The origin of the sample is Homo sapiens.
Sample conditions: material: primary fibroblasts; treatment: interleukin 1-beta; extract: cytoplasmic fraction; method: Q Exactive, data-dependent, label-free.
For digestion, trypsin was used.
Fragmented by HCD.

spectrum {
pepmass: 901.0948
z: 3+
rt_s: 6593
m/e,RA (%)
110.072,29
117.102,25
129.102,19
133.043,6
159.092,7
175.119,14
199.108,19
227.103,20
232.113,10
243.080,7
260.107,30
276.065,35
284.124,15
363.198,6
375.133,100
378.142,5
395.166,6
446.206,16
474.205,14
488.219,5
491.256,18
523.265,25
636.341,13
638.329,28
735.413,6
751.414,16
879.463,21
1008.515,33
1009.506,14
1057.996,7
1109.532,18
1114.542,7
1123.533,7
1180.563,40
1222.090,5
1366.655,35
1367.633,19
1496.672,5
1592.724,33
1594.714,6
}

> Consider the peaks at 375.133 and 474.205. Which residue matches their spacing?
A difference of 99.072 is observed; it matches valine (V), residue mass 99.068.

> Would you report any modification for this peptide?
Yes - carbamidomethylation on C2.

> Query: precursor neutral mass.
Evaluating 3 × (m/z − 1.00728) gives 2700.263 Da.

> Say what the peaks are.
y1	175.119
y3	363.198
y4	491.256
y5	638.329
y6	751.414
y7	879.463
y8	1008.515
y9	1123.533
y10	1180.563
y11	1366.655
y13	1592.724
y17 2+	1057.996
y18 2+	1114.542
b2	260.107
b3	375.133
b4	474.205
b9	1109.532
a2	232.113
a4	446.206
internal PE-CO	199.108
internal PE	227.103
internal C(cam)D	276.065
internal QEH	395.166
internal C(cam)DVL	488.219
internal KQEH	523.265
immonium H	110.072
immonium C(cam)	133.043
immonium W	159.092

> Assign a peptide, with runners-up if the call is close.
- VC(cam)DVLKQEHPEWGDEQLFQTSR 99%

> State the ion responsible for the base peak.
You are looking at b3 at m/z 375.133, which corresponds to the first 3 residues (VCD), charge 1+.

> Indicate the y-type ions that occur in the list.
y1, y3, y4, y5, y6, y7, y8, y9, y10, y11, y13, y17 and y18.

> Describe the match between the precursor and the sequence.
The calculated m/z is 901.0940, so the error is +0.9 ppm.

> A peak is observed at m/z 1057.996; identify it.
At m/z 1057.996 the ion is y17 2+, which denotes the last 17 residues (KQEHPEWGDEQLFQTSR), charge 2+.